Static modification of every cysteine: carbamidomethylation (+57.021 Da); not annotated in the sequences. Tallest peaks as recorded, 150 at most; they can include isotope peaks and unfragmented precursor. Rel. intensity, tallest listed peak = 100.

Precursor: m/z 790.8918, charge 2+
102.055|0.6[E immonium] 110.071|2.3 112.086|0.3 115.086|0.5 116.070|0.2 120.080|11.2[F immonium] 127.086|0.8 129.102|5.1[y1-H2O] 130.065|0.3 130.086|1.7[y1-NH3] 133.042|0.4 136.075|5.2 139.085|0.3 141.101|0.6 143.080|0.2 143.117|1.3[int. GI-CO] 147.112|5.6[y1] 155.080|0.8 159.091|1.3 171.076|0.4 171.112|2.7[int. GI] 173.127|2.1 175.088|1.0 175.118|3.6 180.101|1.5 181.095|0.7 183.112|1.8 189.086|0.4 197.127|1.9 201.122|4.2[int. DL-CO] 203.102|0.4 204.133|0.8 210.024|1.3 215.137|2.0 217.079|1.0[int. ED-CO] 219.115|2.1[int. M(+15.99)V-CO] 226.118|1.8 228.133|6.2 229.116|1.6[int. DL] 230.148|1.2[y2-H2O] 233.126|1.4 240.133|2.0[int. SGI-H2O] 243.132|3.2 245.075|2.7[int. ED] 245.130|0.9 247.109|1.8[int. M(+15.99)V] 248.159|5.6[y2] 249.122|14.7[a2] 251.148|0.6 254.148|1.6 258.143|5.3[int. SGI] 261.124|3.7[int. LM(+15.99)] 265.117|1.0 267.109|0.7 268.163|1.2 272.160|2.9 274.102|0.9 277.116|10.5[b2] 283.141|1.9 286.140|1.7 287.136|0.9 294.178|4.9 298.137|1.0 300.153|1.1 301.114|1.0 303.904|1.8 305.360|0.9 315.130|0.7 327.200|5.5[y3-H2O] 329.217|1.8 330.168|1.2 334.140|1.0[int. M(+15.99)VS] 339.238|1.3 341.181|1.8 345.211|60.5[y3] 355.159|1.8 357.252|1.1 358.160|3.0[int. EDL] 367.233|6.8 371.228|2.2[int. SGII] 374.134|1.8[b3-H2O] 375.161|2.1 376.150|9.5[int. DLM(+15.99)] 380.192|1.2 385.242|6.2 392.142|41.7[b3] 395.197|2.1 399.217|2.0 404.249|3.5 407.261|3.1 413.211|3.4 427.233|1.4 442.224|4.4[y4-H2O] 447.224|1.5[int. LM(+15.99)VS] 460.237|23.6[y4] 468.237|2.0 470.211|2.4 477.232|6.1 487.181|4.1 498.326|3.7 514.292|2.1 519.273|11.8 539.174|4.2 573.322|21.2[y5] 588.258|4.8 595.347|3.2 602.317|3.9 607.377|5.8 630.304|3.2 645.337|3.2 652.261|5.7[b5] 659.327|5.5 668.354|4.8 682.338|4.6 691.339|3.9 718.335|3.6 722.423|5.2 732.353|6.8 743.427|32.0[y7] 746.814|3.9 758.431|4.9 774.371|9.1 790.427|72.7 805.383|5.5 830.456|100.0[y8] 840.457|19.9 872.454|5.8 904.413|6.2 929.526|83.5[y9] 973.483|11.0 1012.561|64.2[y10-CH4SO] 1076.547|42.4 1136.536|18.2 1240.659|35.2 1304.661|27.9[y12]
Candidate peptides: {"FEDLM(+15.99)VSGIIDPTK": "near certain, 99%"}
Calculated monoisotopic mass: 1579.7804 Da; Error: -7.2 ppm; Intensity explained: 57%; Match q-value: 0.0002; Measured neutral mass: 1579.769 Da; Order not fixed by the main ion series: F1-E2, L4-M5, G8-I9

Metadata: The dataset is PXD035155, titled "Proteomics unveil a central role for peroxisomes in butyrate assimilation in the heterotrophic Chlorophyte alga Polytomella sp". The sample derives from Polytomella sp. SAG 198.80. The sample: strain: SAG 198.80; material: cells; medium: HAP medium with acetate (1 gC/L); time: exponential growth phase. Protein digestion was performed with trypsin. The peptides were measured on Q Exactive HF.